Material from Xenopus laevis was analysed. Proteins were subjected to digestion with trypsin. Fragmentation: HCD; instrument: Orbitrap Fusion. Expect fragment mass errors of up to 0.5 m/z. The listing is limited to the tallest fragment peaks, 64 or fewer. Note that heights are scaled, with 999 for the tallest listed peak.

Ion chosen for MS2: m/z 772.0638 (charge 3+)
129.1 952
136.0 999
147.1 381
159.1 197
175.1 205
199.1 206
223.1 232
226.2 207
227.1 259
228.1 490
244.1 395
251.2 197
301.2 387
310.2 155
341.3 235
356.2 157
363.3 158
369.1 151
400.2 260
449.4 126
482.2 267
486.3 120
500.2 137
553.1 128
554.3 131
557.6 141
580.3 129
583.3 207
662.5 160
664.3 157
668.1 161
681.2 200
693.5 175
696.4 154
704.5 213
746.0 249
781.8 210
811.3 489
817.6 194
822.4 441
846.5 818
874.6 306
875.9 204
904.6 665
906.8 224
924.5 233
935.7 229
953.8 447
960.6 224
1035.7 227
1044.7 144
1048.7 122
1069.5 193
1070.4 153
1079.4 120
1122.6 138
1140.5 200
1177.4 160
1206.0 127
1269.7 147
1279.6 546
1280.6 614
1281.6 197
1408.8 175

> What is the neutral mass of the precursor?
A neutral mass of 2313.170 Da follows from (m/z − 1.00728) × 3.

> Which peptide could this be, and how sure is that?
ASSYVDNAVKPLFQLQNEYK (99%)

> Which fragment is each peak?
129.1 y1-H2O, 136.0 Y immonium, 147.1 y1, 159.1 b2, 228.1 b3-H2O, 310.2 y2, 341.3 y5++, 553.1 y4, 664.3 y5-NH3, 681.2 y5, 704.5 y11++, 817.6 b15++, 846.5 y14++, 953.8 y16++, 1069.5 y8, 1070.4 y8 isotope, 1279.6 y10

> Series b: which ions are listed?
b2 and b15.

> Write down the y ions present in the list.
y1, y2, y4, y5, y8, y10, y11, y14 and y16.

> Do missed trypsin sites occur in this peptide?
Count: 0.

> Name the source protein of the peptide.
Conserved oligomeric Golgi complex subunit 2 (XELAEV_18029057mg, A0A974HH98), residues 605 to 624.